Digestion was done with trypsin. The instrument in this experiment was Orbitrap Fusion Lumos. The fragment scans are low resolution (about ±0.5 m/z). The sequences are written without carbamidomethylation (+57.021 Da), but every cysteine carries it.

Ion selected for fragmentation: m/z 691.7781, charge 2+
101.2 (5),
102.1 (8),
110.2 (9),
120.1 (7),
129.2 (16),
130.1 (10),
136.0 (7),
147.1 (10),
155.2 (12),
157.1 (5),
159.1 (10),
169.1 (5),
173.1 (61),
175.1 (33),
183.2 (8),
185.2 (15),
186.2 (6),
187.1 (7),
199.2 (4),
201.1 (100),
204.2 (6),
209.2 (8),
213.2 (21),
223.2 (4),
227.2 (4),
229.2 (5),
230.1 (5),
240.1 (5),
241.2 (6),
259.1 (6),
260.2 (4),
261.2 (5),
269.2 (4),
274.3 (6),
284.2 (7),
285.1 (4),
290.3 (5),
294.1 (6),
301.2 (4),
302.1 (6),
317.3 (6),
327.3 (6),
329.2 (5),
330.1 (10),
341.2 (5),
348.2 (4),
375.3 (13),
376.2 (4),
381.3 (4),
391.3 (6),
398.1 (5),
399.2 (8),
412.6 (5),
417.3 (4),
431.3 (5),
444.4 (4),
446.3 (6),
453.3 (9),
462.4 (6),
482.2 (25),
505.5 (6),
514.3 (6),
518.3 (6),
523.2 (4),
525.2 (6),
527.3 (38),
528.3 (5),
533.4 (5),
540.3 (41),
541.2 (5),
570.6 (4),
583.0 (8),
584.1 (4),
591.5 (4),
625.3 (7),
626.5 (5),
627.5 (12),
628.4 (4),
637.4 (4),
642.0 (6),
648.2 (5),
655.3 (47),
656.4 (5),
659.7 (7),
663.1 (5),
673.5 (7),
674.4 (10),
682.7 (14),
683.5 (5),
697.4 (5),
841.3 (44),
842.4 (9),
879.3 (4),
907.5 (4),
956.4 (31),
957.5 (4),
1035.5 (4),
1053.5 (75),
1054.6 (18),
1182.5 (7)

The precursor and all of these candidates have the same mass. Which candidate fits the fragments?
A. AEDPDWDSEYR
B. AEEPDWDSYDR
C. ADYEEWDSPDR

Answer: B
b and y ions matched in the spectrum: 6 for A, 13 for B and 4 for C.

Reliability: firm
Matched peaks: 175.1 -> y1, 290.3 -> y2, 453.3 -> y3, 540.3 -> y4, 655.3 -> y5, 841.3 -> y6, 956.4 -> y7, 1053.5 -> y8, 527.3 -> y8^2, 1182.5 -> y9, 201.1 -> b2, 330.1 -> b3, 157.1 -> y1-18, 523.2 -> y4-17, 1035.5 -> y8-18, 183.2 -> b2-18, 173.1 -> a2, 302.1 -> a3, 399.2 -> a4, 514.3 -> a5, 682.7 -> precursor-18^2, 136.0 -> Y immonium, 159.1 -> W immonium, 541.2 -> y4 13C, 842.4 -> y6 13C, 957.5 -> y7 13C, 1054.6 -> y8 13C